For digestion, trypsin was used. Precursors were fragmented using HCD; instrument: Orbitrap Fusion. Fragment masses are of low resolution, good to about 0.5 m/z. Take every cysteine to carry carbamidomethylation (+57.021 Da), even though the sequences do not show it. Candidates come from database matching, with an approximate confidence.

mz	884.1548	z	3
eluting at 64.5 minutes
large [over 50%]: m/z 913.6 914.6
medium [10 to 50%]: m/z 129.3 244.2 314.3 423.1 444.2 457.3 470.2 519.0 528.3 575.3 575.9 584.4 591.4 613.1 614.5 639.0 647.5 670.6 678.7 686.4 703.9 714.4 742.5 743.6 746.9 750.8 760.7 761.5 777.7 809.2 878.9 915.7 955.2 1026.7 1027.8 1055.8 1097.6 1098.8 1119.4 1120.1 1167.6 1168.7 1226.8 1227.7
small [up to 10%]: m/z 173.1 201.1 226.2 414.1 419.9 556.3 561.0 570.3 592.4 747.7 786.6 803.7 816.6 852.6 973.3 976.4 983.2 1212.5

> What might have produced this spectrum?
1) GATALKAEPQSLGSIEALPFAKPEPK (very high, 99%)

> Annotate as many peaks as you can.
244.2: y2; 470.2: y4; 816.6: y7; 913.6: y8; 457.3: y8^2; 1026.7: y9; 1097.6: y10; 1226.8: y11; 670.6: y12^2; 955.2: y18^2; 1119.4: y21^2; 414.1: b5; 1167.6: b12; 584.4: b12^2; 613.1: b13^2; 777.7: b16^2; 226.2: y2-H2O; 647.5: b14-H2O^2; 129.3: b2 or y1-H2O; 703.9: y20^3 or b15-H2O^2; 714.4: y13^2 or a8; 742.5: b8 or y14^2; 914.6: y8 isotope; 1098.8: y10 isotope; 1168.7: b12 isotope; 1227.7: y11 isotope